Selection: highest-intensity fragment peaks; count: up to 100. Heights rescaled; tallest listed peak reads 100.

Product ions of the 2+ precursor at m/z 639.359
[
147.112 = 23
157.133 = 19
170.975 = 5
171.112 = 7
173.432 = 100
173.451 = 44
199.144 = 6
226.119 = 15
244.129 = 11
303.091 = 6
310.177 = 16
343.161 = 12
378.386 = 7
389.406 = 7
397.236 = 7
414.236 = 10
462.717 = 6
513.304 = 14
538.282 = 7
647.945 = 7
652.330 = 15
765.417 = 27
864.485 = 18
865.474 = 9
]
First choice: VADKVINDLYK - confident, 99%
Modifications: none
Theoretical neutral mass: 1276.7027 Da
Intensity explained: 37%
Backbone bonds with an ion: 7 of 10
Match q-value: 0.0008
Organism: Clostridioides difficile
Measured neutral mass: 1276.703 Da
Stretches of unproven order: V1-A2, D3-K4, D8-L9
Ions assigned:
m/z 147.11: y1 +K
m/z 310.18: y2 +Y
m/z 538.28: y4 +DL
m/z 652.33: y5 +N
m/z 765.42: y6 +I
m/z 864.49: y7 +V
m/z 171.11: b2 +VA
m/z 414.24: b4 +DK
m/z 513.30: b5 +V
m/z 343.16: internal IND

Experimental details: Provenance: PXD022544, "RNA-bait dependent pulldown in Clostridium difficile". Taxon: Clostridioides difficile 630. The peptides come from proteins digested with trypsin. The measurements used Orbitrap Fusion as the mass spectrometer and HCD for fragmentation.